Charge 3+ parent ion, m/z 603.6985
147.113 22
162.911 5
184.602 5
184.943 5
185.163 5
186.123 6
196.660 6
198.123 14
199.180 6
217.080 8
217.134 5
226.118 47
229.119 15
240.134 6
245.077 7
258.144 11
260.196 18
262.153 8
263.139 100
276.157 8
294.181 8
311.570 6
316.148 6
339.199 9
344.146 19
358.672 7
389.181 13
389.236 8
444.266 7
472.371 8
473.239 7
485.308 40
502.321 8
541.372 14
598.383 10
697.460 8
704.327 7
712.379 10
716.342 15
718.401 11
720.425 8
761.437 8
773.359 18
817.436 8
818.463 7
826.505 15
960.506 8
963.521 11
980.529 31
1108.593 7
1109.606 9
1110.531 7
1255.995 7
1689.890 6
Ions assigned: y1 (147.11); y2 (260.20); y4 (485.31); y7 (826.51); b5 (541.37); b7 (697.46)
Best hit: KVTLVVGASQDIIPQLK - high, 90%
Monoisotopic mass: 1808.0771 Da
Error: -1.9 ppm
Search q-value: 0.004
Protein match: Catechol O-methyltransferase (COMT, P21964)
Species: Homo sapiens
Measured neutral mass: 1808.074 Da
Specificity: one end was not made by the enzyme
Order not fixed by the main ion series: K1-V5, V6-G7, A8-Q10, D11-I13, P14-Q15

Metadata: The sample was sourced from Homo sapiens. Sample conditions: material: retinal pigment epithelium, organelle-enriched fraction; clinical group: early AMD (Minnesota Grading System stage 2). The protease here was trypsin. The measurements were made on Orbitrap Fusion Lumos.